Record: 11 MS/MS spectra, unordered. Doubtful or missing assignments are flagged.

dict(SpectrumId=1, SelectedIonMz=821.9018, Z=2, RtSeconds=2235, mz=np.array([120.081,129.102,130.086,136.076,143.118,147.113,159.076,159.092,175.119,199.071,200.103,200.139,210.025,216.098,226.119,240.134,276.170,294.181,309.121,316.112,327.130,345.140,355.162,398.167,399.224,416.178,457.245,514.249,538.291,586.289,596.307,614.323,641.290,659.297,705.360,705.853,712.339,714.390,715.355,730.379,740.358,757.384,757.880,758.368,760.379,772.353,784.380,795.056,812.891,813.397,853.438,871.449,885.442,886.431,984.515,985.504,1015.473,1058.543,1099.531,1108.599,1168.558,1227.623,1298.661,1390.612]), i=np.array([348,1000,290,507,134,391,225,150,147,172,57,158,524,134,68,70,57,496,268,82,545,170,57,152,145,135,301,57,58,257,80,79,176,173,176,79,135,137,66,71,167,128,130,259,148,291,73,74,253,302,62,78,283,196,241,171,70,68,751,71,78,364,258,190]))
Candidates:
  ESQAKDVIE(cam)EYFK 0.70
Annotated peaks: 120.081 imm(F), 129.102 y1-H2O+, 130.086 y1-NH3+, 136.076 imm(Y), 147.113 y1+, 199.071 b2-H2O+, 200.103 internal QA, 200.139 internal AK, 216.098 internal SQ, 276.170 y2-H2O+, 294.181 y2+, 316.112 internal E(cam)E, 327.130 b3-H2O+, 345.140 b3+, 398.167 b4-H2O+, 399.224 internal VIE(cam), 416.178 b4+, 457.245 y3+, 514.249 internal DVIE(cam), 586.289 y4+, 614.323 y9++, 641.290 b6-H2O+, 659.297 b6+, 705.360 y11-NH3++, 730.379 a7+, 740.358 b7-H2O+, 757.384 y12++, 757.880 y12++ isotope, 758.368 b7+, 772.353 y5+, 812.891 precursor-H2O++, 813.397 precursor-NH3++, 853.438 b8-H2O+, 871.449 b8+, 885.442 y6+, 984.515 y7+, 1099.531 y8+, 1168.558 b10-H2O+, 1227.623 y9+, 1298.661 y10+

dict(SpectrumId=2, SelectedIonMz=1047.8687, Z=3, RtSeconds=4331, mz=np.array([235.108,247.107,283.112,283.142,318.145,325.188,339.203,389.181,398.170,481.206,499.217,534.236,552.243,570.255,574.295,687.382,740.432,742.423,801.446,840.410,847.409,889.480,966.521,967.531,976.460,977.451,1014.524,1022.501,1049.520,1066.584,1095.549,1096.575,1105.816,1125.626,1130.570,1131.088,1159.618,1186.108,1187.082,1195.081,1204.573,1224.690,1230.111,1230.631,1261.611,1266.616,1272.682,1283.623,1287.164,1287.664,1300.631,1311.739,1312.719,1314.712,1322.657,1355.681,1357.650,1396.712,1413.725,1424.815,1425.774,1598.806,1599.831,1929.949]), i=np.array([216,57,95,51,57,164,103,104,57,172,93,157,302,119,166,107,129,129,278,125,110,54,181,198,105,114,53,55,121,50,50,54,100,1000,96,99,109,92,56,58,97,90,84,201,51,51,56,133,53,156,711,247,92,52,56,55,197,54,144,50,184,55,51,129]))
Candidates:
  SFYTAIAQAFLSNEK(cam)LPNLEC(cam)IQNANK 0.30
  SFYTAIAQAFLSNE(cam)KLPNLEC(cam)IQNANK 0.05
The fragments leave the site open.
Annotated peaks, taking the likeliest candidate: 235.108 b2+, 325.188 internal LPN, 398.170 b3+, 481.206 b4-H2O+, 499.217 b4+, 552.243 b5-H2O+, 570.255 b5+, 574.295 y5+, 687.382 y6+, 847.409 y7+, 976.460 y8+, 1130.570 y19++, 1230.111 y21++, 1283.623 b12-NH3+, 1413.725 y12+

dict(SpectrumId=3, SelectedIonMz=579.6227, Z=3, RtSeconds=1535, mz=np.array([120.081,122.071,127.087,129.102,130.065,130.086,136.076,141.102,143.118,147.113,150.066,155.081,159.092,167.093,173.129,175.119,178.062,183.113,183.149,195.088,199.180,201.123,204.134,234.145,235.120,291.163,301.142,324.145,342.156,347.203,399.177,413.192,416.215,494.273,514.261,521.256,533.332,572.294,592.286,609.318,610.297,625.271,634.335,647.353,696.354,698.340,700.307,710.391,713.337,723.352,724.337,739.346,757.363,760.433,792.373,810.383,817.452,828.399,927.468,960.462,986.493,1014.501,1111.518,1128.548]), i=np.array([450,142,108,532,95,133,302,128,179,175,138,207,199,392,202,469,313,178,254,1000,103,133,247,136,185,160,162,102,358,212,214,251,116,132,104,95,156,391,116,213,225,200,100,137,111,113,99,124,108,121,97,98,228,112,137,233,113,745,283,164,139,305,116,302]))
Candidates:
  GHFGPINSVAFH(cam)PDGK 0.75
Annotated peaks: 120.081 imm(F), 127.087 internal GP-CO, 129.102 y1-H2O+, 130.086 y1-NH3+, 147.113 y1+, 155.081 internal GP, 167.093 a2+, 195.088 b2+, 204.134 y2+, 324.145 b3-H2O+, 342.156 b3+, 399.177 b4+, 413.192 internal AFH(cam), 416.215 y4+, 592.286 y5-H2O+, 609.318 b6+, 610.297 y5+, 723.352 b7+, 739.346 y6-H2O+, 757.363 y6+, 792.373 b8-H2O+, 810.383 b8+, 828.399 y7+, 927.468 y8+, 1014.501 y9+, 1111.518 y10-NH3+, 1128.548 y10+

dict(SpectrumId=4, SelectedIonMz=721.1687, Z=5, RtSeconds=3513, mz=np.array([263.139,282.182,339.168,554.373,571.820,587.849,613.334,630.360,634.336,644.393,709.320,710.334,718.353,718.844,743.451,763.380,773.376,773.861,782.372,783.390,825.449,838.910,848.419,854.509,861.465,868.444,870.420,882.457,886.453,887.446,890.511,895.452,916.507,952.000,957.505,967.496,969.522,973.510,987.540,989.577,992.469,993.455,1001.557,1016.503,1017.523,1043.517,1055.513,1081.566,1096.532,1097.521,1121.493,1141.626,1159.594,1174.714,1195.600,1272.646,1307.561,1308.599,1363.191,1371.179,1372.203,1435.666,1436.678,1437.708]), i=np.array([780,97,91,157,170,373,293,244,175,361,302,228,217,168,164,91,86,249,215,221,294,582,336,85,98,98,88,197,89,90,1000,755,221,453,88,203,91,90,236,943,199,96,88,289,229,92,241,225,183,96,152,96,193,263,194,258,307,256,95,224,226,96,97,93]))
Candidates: unassigned

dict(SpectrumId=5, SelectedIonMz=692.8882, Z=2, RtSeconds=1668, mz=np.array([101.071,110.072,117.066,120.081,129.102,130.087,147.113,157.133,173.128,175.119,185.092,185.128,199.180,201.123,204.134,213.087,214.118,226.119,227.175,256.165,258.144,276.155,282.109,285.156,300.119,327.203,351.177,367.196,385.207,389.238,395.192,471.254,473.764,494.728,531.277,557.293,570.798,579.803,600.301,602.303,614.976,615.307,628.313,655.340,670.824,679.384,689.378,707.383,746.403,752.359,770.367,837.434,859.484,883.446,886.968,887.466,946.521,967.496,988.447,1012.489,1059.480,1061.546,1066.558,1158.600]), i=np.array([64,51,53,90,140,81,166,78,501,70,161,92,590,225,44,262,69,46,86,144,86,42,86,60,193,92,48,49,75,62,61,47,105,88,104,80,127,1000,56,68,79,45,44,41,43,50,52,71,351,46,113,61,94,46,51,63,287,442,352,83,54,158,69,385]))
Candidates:
  LIPDSIGK(cam)DIEK 0.50
  LIPDSIGKD(cam)IEK 0.25
The fragments leave the site open.
Annotated peaks, taking the likeliest candidate: 129.102 y1-H2O+, 130.087 y1-NH3+, 147.113 y1+, 173.128 internal SI-CO, 185.092 internal PD-CO, 199.180 a2+, 201.123 internal SI, 213.087 internal PD, 227.175 b2+, 258.144 y2-H2O+, 276.155 y2+, 282.109 internal PDS-H2O, 300.119 internal PDS, 389.238 y3+, 471.254 internal IGK(cam)D, 473.764 y8++, 531.277 y9++, 570.798 y10-H2O++, 579.803 y10++, 655.340 internal PDSIGK(cam), 689.378 y5+, 746.403 y6+, 859.484 y7+, 946.521 y8+, 1061.546 y9+, 1158.600 y10+

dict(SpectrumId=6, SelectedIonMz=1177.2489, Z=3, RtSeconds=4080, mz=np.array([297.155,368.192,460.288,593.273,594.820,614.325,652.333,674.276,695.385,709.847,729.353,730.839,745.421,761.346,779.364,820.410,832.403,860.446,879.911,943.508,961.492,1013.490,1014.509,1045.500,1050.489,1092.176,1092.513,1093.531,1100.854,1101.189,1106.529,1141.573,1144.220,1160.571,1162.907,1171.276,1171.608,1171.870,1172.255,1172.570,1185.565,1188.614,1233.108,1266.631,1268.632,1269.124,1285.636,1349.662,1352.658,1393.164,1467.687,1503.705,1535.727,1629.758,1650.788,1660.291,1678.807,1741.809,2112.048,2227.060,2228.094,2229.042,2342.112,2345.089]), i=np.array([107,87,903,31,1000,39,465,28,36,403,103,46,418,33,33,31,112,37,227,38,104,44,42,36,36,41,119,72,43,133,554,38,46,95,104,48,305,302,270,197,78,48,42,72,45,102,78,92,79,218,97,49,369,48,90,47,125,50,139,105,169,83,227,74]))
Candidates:
  VLPAQATEYAFAFIQVPQDDDARTDAVDSVVR with a sodium ion in place of a proton (+21.982 Da); the site is not settled 0.40
Annotated peaks: 297.155 internal PAQ, 368.192 internal PAQA, 460.288 y4+, 594.820 y11++, 652.333 y12++, 709.847 y13++, 745.421 y7+, 832.403 b8+, 860.446 y8+, 879.911 y16++, 961.492 y9+, 1106.529 y30+++, 1144.220 y31+++, 1171.608 y11-NH3+, 1188.614 y11+, 1266.631 b12-H2O+, 1285.636 y12-H2O+, 1349.662 y24++, 1393.164 b25++, 1535.727 b28++, 1650.788 y30-NH3++, 1741.809 y16-NH3+, 2112.048 b19+, 2227.060 b20+, 2228.094 y20-H2O+, 2229.042 y20-NH3+, 2342.112 b21+

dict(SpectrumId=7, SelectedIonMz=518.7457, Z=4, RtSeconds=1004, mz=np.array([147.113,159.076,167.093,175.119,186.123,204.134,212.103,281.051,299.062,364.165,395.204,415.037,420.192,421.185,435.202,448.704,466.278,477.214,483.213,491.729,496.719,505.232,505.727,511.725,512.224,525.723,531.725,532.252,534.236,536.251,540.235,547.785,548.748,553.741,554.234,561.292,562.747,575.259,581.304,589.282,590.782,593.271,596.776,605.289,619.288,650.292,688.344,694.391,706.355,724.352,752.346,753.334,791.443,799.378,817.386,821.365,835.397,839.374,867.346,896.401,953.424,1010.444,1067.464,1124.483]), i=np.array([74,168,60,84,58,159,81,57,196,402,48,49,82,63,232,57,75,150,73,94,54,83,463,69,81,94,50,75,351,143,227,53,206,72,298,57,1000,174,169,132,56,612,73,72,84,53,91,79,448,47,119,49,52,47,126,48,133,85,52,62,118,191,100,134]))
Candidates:
  TGVHH(cam)YSGNNIELGTAC(cam)GK 0.35
  (cam)-TGVHHYSGNNIELGTAC(cam)GK 0.30
  TGVH(cam)HYSGNNIELGTAC(cam)GK 0.05
The fragments leave the site open.
Annotated peaks, taking the likeliest candidate: 147.113 y1+, 159.076 b2+, 186.123 y2-H2O+, 204.134 y2+, 364.165 y3+, 395.204 b4+, 420.192 b7++, 435.202 y4+, 448.704 b8++, 496.719 b9-H2O++, 505.727 b9++, 536.251 y5+, 553.741 b10-H2O++, 554.234 b10-NH3++, 561.292 a5+, 562.747 b10++, 575.259 y6-H2O+, 589.282 b5+, 593.271 y6+, 619.288 b11++, 688.344 y7-H2O+, 706.355 y7+, 724.352 a6+, 752.346 b6+, 817.386 y8-H2O+, 821.365 b7-H2O+, 835.397 y8+, 839.374 b7+, 896.401 b8+, 1010.444 b9+, 1124.483 b10+

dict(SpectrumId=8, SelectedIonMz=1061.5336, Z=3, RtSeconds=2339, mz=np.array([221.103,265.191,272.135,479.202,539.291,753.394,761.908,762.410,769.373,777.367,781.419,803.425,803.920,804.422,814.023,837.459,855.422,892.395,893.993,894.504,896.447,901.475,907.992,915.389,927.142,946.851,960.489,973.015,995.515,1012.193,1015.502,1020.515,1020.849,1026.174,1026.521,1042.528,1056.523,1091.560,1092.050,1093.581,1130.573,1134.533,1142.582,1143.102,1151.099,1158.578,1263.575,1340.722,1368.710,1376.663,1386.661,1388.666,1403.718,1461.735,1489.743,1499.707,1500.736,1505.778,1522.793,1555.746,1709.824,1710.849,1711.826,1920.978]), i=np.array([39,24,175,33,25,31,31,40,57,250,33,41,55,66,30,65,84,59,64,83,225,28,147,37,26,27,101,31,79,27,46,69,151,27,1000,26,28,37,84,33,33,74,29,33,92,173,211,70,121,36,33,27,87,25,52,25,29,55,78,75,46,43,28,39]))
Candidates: no reliable match

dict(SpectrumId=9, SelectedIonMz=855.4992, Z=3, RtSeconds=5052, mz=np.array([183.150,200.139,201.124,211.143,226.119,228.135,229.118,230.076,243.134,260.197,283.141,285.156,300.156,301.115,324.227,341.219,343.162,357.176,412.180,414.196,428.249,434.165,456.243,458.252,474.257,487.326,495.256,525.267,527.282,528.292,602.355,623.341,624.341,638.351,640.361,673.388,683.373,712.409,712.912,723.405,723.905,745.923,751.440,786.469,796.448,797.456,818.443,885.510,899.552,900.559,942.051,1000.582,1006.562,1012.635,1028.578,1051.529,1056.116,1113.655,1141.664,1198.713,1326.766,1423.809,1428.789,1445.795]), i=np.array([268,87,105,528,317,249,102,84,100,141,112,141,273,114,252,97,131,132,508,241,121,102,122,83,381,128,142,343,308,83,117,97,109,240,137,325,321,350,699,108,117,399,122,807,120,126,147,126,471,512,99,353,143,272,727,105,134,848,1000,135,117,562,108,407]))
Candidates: none found

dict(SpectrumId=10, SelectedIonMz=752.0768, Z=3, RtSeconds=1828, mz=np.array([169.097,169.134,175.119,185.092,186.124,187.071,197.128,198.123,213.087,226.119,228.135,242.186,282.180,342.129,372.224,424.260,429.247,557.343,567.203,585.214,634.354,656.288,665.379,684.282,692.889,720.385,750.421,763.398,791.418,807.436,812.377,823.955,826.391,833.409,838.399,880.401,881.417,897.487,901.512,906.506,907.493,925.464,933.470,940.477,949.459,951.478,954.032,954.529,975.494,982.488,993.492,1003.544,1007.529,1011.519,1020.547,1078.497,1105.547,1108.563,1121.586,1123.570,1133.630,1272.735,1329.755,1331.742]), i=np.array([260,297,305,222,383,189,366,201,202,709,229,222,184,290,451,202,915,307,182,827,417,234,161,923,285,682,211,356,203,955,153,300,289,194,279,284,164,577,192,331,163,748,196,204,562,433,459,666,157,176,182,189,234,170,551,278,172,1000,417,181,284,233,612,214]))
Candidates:
  LKPDEGGEVPVLNVSYK(cam)PQK 0.25
  LKPDEGGEVPVLNVSYKPQK(cam) 0.10
The fragments leave the site open.
Annotated peaks, taking the likeliest candidate: 242.186 b2+, 342.129 internal PDE, 372.224 y3+, 557.343 y4+, 585.214 internal PDEGGE, 665.379 y11++, 807.436 y6+, 826.391 b8+, 906.506 y7+, 925.464 b9+, 1020.547 y8+, 1121.586 b11+, 1133.630 y9+, 1329.755 y11+

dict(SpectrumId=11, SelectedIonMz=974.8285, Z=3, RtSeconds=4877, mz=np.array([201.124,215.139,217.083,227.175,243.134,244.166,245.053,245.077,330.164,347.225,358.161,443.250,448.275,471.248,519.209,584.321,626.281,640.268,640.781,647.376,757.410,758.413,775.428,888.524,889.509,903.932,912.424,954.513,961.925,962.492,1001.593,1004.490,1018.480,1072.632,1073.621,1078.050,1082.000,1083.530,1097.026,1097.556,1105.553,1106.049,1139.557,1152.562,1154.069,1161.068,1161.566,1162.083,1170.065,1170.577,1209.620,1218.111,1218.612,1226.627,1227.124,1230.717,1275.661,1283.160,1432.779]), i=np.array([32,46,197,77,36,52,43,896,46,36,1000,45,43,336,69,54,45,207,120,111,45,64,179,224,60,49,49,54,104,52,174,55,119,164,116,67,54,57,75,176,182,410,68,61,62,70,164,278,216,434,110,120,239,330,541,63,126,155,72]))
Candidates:
  DELILEGNDIELVSNSAALIQQATTVK and a calcium ion in place of two protons (+37.947 Da), position not fixed by the fragments 0.90
Annotated peaks: 201.124 internal TV, 215.139 internal EL-CO, 217.083 a2+, 227.175 internal LI, 243.134 internal EL, 245.077 b2+, 330.164 a3+, 347.225 y3+, 358.161 b3+, 443.250 a4+, 448.275 y4+, 471.248 b4+, 584.321 b5+, 647.376 y6+, 757.410 y7-H2O+, 758.413 y7-NH3+, 775.428 y7+, 888.524 y8+, 962.492 y18++, 1001.593 y9+, 1072.632 y10+, 1097.026 y21-NH3++, 1105.553 y21++, 1106.049 y21++ isotope, 1161.068 y22-H2O++, 1161.566 y22-NH3++, 1170.065 y22++, 1218.111 y23-NH3++, 1218.612 y23-NH3++ isotope, 1226.627 y23++, 1227.124 y23++ isotope, 1230.717 y12+, 1283.160 y24++

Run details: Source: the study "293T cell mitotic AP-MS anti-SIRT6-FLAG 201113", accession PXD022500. Derived from Homo sapiens. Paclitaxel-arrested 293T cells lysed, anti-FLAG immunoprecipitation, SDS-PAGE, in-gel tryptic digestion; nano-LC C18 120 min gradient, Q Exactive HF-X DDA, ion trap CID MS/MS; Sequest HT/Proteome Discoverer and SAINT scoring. Recorded for this sample: strain: HEK293T; material: cells; treatment: paclitaxel (mitotic arrest); time: mitosis; medium: DMEM with 10% fetal bovine serum; extract: anti-FLAG immunoprecipitation, in-gel digest. Digestion was done with trypsin. The peptide ions were fragmented by HCD.